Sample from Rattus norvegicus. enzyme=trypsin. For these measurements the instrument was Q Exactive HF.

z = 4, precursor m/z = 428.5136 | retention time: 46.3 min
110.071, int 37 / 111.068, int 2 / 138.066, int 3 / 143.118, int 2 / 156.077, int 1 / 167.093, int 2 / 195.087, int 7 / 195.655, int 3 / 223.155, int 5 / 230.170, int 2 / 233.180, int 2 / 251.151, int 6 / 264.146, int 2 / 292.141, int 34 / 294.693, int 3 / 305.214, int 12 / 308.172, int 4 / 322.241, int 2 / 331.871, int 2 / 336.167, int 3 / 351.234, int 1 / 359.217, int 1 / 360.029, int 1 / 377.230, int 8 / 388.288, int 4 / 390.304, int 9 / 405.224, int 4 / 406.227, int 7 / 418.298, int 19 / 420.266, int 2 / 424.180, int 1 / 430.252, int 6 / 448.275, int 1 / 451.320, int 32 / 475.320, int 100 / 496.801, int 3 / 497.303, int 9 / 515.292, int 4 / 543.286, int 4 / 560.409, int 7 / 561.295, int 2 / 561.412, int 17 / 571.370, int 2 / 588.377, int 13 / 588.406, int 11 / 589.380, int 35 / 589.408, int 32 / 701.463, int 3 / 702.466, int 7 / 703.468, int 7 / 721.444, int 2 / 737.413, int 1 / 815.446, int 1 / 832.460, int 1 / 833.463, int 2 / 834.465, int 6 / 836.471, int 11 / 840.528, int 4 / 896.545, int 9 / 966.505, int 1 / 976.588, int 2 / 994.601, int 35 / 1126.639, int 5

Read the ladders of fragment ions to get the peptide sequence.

Precursor neutral mass is 1710.025 Da (m/z 428.5136, charge state 4+).

The y-ion series, read from the C-terminus, with a start of 19.018 (water plus a proton):
y1 451.320: +432.302 = K(+304.21)
y2 588.377: +137.057 = H
y3 701.463: +113.086 = L/I
Spacing between the final y ion and MH+: 1009.57 = an unassigned stretch

b series, N-terminal residue first, counted from a proton (1.007):
b1 418.298: +417.291 = L/I with the terminal +304.21
b2 475.320: +57.022 = G
b3 588.406: +113.086 = L/I

The complement of y 701.463 lies 422.17 from b 588.406: an unassigned stretch

That gives [+304.2071]-LGL<422.17>LHK[+304.2071]; these steps do not settle the rest. L = Leu or Ile.

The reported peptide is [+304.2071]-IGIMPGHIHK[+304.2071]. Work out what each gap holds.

Gap 422.17 -> MPGH (422.174)
Calculated mass 1710.026 Da; observed 1710.025 Da.

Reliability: 99%
Ion assignments: immonium H (110.07), internal-GH-CO (167.09), internal-GH (195.09), internal-HI-CO (223.16), internal-HI (251.15), internal-PGH (292.14), y2²⁺ (294.69), whole tag (305.21), internal-GHI (308.17), y3²⁺ (351.23), a1 (390.30), internal-PGHI (405.22), b1 (418.30), y5²⁺ (448.28), y1 (451.32), b2 (475.32), y6²⁺ (496.80), a3 (560.41), y2 (588.38), b3 (588.41), y3 (701.46)